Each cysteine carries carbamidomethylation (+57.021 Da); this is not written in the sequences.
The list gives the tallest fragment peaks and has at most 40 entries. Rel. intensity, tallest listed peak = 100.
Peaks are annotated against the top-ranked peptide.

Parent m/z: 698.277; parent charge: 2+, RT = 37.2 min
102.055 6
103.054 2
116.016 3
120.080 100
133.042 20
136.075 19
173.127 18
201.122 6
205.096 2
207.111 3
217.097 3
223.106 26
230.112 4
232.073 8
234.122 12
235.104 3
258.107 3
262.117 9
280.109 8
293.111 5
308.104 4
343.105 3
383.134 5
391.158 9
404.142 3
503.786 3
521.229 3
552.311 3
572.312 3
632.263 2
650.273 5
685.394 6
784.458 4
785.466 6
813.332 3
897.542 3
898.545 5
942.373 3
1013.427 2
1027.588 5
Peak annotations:
  102.055 immonium E
  120.080 immonium F
  133.042 immonium C(cam)
  136.075 immonium Y
  205.096 b2
  223.106 y2
  230.112 internal TQ
  232.073 internal AC
  258.107 internal QE
  280.109 internal CF-CO
  293.111 internal EY
  308.104 internal CF
  383.134 y3
  521.229 b5
  632.263 b6-H2O
  650.273 b6
  813.332 b7
  942.373 b8
  1013.427 b9
Top candidate: FGSTQEYEACFG
Conf.: very strong
Other contenders: none
Calculated mass: 1394.5449 Da
Explained intensity: 67%
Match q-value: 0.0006
Source protein: Multifunctional protein CAD (CAD, P27708)
Protein positions: 2152-2163
Taxon: Homo sapiens
Peptide ends: one end was not made by the enzyme

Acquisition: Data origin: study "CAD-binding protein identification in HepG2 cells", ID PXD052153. Sample origin: Homo sapiens. Sample details: strain: HepG2; material: cell lysate; genotype: stable expression of FLAG-tagged CAD; treatment: pull-down with bait FLAG-CAD; extract: anti-FLAG M2 affinity purification, on-bead tryptic digest. The sample was digested using trypsin. Spectra were acquired by HCD fragmentation; the instrument was Q Exactive.